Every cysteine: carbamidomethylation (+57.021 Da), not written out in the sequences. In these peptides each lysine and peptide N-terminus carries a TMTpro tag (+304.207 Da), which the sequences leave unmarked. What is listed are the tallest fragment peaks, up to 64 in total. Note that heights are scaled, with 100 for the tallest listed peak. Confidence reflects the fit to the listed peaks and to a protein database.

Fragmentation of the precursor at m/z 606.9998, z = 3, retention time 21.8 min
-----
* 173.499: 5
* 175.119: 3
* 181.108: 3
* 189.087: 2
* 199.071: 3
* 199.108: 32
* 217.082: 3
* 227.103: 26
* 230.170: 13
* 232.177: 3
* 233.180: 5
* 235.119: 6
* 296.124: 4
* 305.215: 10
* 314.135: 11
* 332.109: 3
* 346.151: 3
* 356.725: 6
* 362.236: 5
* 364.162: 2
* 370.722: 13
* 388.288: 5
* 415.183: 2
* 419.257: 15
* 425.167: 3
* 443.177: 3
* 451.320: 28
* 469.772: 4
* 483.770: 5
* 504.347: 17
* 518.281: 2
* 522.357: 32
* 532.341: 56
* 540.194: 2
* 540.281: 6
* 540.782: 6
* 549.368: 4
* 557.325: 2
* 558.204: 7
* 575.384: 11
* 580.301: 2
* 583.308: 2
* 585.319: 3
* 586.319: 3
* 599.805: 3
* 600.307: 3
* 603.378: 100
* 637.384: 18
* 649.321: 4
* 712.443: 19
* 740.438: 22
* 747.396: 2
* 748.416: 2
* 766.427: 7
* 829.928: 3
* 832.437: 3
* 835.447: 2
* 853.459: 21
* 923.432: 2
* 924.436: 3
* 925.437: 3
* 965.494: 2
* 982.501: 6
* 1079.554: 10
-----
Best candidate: GGLAHPESEDAK (prob. 99%)
Error: +0.4 ppm
Cleavages seen: 11 of 11
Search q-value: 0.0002
Order taken from the database: none
Assignments:
-----
* 173.499: 5 ?
* 175.119: 3 ?
* 181.108: 3 ?
* 189.087: 2 internal-ES-28
* 199.071: 3 internal-ES-18
* 199.108: 32 internal-PE-28
* 217.082: 3 internal-ES
* 227.103: 26 internal-PE
* 230.170: 13 ?
* 232.177: 3 ?
* 233.180: 5 ?
* 235.119: 6 internal-HP
* 296.124: 4 internal-PES-18
* 305.215: 10 intact tag
* 314.135: 11 internal-PES
* 332.109: 3 internal-SED
* 346.151: 3 internal-HPE-18
* 356.725: 6 ?
* 362.236: 5 b1
* 364.162: 2 internal-HPE
* 370.722: 13 b5^2
* 388.288: 5 ?
* 415.183: 2 ?
* 419.257: 15 b2
* 425.167: 3 ?
* 443.177: 3 internal-PESE
* 451.320: 28 y1
* 469.772: 4 ?
* 483.770: 5 b7^2
* 504.347: 17 a3
* 518.281: 2 b8-18^2
* 522.357: 32 y2
* 532.341: 56 b3
* 540.194: 2 ?
* 540.281: 6 y7^2
* 540.782: 6 y7^2 isotope
* 549.368: 4 ?
* 557.325: 2 ?
* 558.204: 7 internal-PESED
* 575.384: 11 a4
* 580.301: 2 ?
* 583.308: 2 ?
* 585.319: 3 ?
* 586.319: 3 ?
* 599.805: 3 y8-18^2
* 600.307: 3 y8-18^2 isotope
* 603.378: 100 b4
* 637.384: 18 y3
* 649.321: 4 b10^2
* 712.443: 19 a5
* 740.438: 22 b5
* 747.396: 2 ?
* 748.416: 2 y4-18
* 766.427: 7 y4
* 829.928: 3 ?
* 832.437: 3 ?
* 835.447: 2 y5-18
* 853.459: 21 y5
* 923.432: 2 ?
* 924.436: 3 ?
* 925.437: 3 ?
* 965.494: 2 ?
* 982.501: 6 y6
* 1079.554: 10 y7
-----

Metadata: The sample analysed here came from Rattus norvegicus. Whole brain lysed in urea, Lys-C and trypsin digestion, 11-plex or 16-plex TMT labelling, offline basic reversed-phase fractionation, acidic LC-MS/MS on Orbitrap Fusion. Sample details: material: whole brain. Enzyme used for proteolysis: trypsin. The instrument in this experiment was Orbitrap Fusion; ions were fragmented by HCD.